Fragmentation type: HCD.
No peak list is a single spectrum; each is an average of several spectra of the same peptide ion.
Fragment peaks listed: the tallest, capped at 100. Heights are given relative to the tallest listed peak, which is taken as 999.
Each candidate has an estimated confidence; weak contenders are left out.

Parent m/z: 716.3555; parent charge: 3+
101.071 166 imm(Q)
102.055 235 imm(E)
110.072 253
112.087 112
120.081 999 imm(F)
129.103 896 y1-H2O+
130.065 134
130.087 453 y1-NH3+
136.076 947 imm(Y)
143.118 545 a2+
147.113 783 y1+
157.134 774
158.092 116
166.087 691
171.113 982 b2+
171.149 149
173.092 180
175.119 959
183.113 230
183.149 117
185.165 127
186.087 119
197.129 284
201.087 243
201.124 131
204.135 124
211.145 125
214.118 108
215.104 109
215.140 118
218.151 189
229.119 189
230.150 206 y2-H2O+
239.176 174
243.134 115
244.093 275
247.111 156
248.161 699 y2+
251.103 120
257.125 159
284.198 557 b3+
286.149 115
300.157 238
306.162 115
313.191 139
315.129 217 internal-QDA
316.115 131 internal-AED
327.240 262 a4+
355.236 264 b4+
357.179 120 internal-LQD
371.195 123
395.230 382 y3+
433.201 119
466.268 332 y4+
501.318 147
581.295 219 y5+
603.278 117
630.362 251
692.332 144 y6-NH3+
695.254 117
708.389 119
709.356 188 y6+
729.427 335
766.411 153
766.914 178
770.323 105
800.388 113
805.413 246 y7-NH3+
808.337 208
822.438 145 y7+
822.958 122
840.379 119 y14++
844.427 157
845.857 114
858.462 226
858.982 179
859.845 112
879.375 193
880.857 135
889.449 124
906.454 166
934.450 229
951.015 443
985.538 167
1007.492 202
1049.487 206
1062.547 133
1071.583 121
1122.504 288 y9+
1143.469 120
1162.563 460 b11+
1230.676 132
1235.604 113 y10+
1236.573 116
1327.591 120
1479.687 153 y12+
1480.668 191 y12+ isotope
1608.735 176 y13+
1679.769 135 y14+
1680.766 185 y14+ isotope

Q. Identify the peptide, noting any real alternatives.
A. LGLALAEDEIDYLQDAFTK + a sodium ion in place of a proton (+21.982 Da) (site open) (confidence 99%)